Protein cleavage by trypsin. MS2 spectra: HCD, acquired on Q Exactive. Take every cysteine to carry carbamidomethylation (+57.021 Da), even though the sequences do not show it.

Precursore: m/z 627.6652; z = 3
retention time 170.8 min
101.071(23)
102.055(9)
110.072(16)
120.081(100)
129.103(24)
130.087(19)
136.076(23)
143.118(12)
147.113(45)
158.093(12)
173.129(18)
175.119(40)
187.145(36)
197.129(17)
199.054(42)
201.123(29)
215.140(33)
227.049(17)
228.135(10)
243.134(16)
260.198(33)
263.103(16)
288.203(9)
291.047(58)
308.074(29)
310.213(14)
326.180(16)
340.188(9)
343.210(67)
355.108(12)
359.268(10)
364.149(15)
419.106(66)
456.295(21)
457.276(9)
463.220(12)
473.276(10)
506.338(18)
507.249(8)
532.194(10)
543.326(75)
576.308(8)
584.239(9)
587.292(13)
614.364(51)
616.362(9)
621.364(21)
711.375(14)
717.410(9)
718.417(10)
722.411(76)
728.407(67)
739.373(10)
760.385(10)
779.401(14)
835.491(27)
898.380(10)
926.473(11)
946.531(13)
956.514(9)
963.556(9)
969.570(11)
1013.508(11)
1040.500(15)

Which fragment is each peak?
175.119  y1 +R
343.210  y3 +PA
456.295  y4 +I
543.326  y5 +S
614.364  y6 +A
728.407  y7 +N
956.514  y9 +DI
215.140  b2 +LT
1040.500  b9
158.093  y1-NH3
326.180  y3-NH3
711.375  y7-NH3
197.129  b2-H2O
310.213  b3-H2O
760.385  b7-H2O
187.145  a2
173.129  SI-CO internal
201.123  SI internal
228.135  IN internal
243.134  LE internal
263.103  FD internal
507.249  TLEY internal
102.055  immonium E
120.081  immonium F
136.076  immonium Y

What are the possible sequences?
LTLEYSAFDINASIPAR (prob. 0.99)

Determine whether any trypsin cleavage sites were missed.
No missed sites.

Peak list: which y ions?
y1, y3, y4, y5, y6, y7 and y9.

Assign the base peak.
That peak, m/z 120.081, is immonium F: the immonium ion of phenylalanine.